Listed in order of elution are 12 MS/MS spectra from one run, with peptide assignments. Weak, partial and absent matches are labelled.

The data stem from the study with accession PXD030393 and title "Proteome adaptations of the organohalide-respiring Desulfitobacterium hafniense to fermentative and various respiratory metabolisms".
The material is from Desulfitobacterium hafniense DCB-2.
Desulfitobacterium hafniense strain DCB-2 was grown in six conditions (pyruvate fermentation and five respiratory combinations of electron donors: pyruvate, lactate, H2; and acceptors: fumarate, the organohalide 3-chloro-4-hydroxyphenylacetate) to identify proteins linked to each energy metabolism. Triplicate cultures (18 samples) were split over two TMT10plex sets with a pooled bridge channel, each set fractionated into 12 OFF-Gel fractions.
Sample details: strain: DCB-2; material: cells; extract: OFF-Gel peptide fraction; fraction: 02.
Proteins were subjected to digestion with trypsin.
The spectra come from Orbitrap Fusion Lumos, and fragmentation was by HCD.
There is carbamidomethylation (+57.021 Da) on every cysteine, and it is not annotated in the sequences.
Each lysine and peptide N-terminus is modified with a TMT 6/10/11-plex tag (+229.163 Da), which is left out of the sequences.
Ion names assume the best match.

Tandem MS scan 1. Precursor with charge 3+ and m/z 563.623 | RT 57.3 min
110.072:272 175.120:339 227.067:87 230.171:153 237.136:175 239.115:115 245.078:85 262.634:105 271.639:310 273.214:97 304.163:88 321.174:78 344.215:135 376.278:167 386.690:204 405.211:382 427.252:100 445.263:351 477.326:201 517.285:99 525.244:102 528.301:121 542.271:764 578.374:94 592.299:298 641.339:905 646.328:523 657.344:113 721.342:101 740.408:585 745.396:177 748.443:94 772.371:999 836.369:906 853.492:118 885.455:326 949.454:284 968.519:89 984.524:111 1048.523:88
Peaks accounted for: 175.120 y1, 304.163 y2, 405.211 y3, 542.271 y4, 271.639 y4^2+, 641.339 y5, 321.174 y5^2+, 740.408 y6, 853.492 y7, 427.252 y7^2+, 968.519 y8, 344.215 b1, 445.263 b2, 592.299 b3, 721.342 b4, 836.369 b5, 949.454 b6, 1048.523 b7, 525.244 y4-17, 262.634 y4-18^2+, 528.301 b3-64, 657.344 b4-64, 772.371 b5-64, 885.455 b6-64, 984.524 b7-64, 227.067 ED-18 internal, 237.136 VH internal, 239.115 HT internal, 245.078 ED internal, 110.072 immonium H, 230.171 intact tag
Call: NTM[Oxidation]EDIVVHTER (very strong)
Explained intensity: 84%; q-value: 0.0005; Protein's organism: Desulfitobacterium hafniense

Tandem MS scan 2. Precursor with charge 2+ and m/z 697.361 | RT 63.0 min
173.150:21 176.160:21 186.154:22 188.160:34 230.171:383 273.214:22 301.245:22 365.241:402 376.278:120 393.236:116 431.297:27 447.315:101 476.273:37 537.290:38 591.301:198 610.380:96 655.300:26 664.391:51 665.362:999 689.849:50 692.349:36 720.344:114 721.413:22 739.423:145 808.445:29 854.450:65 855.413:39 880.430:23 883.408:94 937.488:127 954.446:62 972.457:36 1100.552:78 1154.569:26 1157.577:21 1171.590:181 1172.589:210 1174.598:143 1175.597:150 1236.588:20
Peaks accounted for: 376.278 y1, 447.315 y2, 610.380 y3, 739.423 y4, 854.450 y5, 393.236 b1, 655.300 b3, 721.413 y4-18, 937.488 y6-64, 476.273 b2-64, 591.301 b3-64, 720.344 b4-64, 883.408 b5-64, 954.446 b6-64, 365.241 a1, 665.362 prec-64^2+, 230.171 intact tag
Call: YM[Oxidation]DEYAK (very strong)
Explained intensity: 71%; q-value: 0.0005; Protein's organism: Desulfitobacterium hafniense

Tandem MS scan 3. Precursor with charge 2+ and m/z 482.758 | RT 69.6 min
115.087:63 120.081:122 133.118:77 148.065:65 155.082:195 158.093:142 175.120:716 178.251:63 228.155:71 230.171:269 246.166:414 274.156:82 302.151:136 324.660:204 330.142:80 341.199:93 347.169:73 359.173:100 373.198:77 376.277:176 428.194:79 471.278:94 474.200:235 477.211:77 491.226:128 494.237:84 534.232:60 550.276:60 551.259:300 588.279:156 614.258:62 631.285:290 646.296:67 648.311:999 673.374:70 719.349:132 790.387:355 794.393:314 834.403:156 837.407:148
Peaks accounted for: nothing assigned
Call: no reliable match

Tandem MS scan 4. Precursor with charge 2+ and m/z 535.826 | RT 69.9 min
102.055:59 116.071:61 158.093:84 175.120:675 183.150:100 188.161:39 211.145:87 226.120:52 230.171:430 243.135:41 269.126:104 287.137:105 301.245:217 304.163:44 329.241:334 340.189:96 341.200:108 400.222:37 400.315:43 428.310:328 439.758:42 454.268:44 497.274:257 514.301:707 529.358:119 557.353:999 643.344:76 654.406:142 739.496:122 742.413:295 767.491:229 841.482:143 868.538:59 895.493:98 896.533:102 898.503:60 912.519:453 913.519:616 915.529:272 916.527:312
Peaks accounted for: 175.120 y1, 304.163 y2, 514.301 y4, 643.344 y5, 742.413 y6, 329.241 b1, 428.310 b2, 557.353 b3, 654.406 b4, 767.491 b5, 896.533 b6, 158.093 y1-17, 287.137 y2-17, 400.222 y3-17, 497.274 y4-17, 301.245 a1, 400.315 a2, 529.358 a3, 739.496 a5, 868.538 a6, 183.150 PL-28 internal, 211.145 PL internal, 243.135 LE internal, 340.189 EPL internal, 102.055 immonium E, 230.171 intact tag
Call: VVEPLER (very strong)
Explained intensity: 71%; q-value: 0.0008; Protein's organism: Desulfitobacterium hafniense

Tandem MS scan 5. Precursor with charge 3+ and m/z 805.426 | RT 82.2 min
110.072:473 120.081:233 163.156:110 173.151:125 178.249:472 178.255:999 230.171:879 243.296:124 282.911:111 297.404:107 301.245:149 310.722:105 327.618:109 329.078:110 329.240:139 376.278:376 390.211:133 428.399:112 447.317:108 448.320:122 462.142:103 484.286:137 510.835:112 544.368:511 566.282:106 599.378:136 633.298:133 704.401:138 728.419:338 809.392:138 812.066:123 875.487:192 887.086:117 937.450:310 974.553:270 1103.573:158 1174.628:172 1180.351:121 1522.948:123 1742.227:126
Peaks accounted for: 376.278 y1, 447.317 y2, 544.368 y3, 704.401 y4, 1103.573 y8, 329.240 b1, 599.378 b4, 728.419 b5, 875.487 b6, 974.553 b7, 1174.628 b9, 301.245 a1, 110.072 immonium H, 120.081 immonium F, 230.171 intact tag
Call: VQAAQ[Deamidated]FVAEHGDQVCPAK (very strong)
Explained intensity: 49%; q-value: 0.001; Protein's organism: Desulfitobacterium hafniense

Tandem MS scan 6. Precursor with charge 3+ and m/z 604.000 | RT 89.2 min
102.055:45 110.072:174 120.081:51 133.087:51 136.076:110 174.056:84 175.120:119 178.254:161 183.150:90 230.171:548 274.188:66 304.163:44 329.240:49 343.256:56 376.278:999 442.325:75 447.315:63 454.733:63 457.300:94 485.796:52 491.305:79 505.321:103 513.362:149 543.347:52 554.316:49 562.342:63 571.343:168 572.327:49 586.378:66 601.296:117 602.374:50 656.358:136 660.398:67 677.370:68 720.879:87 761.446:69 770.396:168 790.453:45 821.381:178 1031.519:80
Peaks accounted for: nothing assigned
Call: unassigned

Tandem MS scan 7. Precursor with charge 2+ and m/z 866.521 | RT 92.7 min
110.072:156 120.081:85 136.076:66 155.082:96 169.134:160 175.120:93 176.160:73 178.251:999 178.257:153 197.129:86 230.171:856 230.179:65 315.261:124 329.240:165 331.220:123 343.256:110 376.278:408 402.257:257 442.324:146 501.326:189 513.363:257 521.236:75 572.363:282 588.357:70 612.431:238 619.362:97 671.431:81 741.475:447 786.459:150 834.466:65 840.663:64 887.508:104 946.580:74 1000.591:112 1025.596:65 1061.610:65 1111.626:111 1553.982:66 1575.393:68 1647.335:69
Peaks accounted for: 376.278 y1, 619.362 y3, 946.580 y6, 1061.610 y7, 331.220 b1, 402.257 b2, 501.326 b3, 572.363 b4, 671.431 b5, 786.459 b6, 887.508 b7, 1000.591 b8, 230.171 intact tag
Call: TAVAVDTIINQ[Deamidated]K (strong); or TAVAVDTIIN[Deamidated]QK (very weak)
Same sequence; the site is what is uncertain.
Explained intensity: 40%; Protein's organism: Desulfitobacterium hafniense

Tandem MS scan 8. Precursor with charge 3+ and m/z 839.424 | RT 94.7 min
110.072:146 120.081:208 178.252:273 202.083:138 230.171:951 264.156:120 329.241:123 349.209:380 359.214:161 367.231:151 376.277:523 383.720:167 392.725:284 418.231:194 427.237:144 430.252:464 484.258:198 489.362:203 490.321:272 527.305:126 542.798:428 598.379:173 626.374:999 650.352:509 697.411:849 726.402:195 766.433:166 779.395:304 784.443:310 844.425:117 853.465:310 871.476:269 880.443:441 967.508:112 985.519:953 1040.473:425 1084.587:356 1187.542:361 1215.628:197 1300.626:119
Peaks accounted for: 376.277 y1, 490.321 y2, 650.352 y3, 779.395 y4, 880.443 y5, 1040.473 y6, 1187.542 y7, 1300.626 y8, 359.214 b1, 430.252 b2, 527.305 b3, 626.374 b4, 697.411 b5, 784.443 b6, 871.476 b7, 985.519 b8, 1084.587 b9, 1215.628 b10, 766.433 b6-18, 853.465 b7-18, 967.508 b8-18, 598.379 a4, 202.083 SN internal, 120.081 immonium F, 230.171 intact tag
Call: EAPVASSNVMLFCTECNK via the M+1 peak (very strong)
Explained intensity: 76%; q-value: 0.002; Protein's organism: Desulfitobacterium hafniense

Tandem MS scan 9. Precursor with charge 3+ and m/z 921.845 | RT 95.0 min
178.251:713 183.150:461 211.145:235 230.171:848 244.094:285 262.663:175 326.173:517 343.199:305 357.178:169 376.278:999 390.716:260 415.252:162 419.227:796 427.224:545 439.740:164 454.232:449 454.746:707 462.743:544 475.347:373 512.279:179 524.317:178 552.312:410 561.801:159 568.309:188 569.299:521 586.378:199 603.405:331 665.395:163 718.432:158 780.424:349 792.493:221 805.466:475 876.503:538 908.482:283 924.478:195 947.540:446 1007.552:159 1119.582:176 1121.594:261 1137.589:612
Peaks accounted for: nothing assigned
Call: no peptide assigned

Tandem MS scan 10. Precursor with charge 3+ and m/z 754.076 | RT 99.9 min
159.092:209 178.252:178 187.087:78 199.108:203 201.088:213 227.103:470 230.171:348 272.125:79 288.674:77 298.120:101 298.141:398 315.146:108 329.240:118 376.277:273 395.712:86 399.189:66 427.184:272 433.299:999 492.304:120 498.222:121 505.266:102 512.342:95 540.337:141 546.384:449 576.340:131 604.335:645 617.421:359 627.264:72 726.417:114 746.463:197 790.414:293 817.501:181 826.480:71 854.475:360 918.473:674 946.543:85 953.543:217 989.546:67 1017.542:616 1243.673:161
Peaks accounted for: 376.277 y1, 433.299 y2, 546.384 y3, 617.421 y4, 746.463 y5, 817.501 y6, 946.543 y7, 1243.673 y10, 505.266 b3, 604.335 b4, 790.414 b5, 918.473 b6, 1017.542 b7, 540.337 b4-64, 726.417 b5-64, 854.475 b6-64, 953.543 b7-64, 576.340 a4, 989.546 a7, 199.108 PE-28 internal, 201.088 EA internal, 227.103 PE internal, 272.125 AEA internal, 298.141 PEA internal, 315.146 WQ internal, 427.184 PEAE internal, 498.222 PEAEA internal, 627.264 PEAEAE internal, 159.092 immonium W, 230.171 intact tag
Call: AM[Oxidation]GVWQVPEAEAEAIGK (very strong)
Explained intensity: 90%; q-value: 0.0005; Protein's organism: Desulfitobacterium hafniense

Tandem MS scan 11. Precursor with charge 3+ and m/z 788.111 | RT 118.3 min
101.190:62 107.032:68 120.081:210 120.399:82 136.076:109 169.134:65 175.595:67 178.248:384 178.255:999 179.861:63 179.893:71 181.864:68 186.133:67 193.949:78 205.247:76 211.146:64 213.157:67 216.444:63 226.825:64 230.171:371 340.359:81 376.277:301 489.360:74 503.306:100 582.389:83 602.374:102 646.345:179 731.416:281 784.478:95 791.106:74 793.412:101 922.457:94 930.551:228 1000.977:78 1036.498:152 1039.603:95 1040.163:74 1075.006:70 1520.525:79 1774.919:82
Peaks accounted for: 376.277 y1, 489.360 y2, 930.551 y6, 646.345 b4, 793.412 b5, 922.457 b6, 1036.498 b7, 120.081 immonium F, 230.171 intact tag
Call: M[Dioxidation]PGVFENILGIPSEQLK (weak)

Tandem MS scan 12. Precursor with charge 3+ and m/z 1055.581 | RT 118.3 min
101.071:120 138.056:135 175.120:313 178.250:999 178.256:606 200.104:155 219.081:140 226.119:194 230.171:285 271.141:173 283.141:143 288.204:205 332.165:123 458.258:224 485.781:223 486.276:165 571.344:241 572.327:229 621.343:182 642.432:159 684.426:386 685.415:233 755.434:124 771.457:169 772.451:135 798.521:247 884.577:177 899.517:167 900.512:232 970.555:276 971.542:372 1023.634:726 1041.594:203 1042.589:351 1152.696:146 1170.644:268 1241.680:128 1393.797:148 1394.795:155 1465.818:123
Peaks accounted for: 175.120 y1, 288.204 y2, 642.432 y5, 798.521 y7, 1023.634 y9, 1393.797 y12, 458.258 b2, 571.344 b3, 684.426 b4, 771.457 b5, 899.517 b6, 970.555 b7, 1041.594 b8, 1170.644 b9, 1241.680 b10, 271.141 QAA internal, 283.141 PQG internal, 332.165 AM[Oxidation]L internal, 101.071 immonium Q, 230.171 intact tag, 1394.795 y12 13C
Call: NNILSQAAQ[Deamidated]AM[Oxidation]LAQANQQPQGVLQLLR (moderate); or NNILSQ[Deamidated]AAQAM[Oxidation]LAQANQQPQGVLQLLR (very weak)
Same sequence; the site is what is uncertain.
Protein's organism: Desulfitobacterium hafniense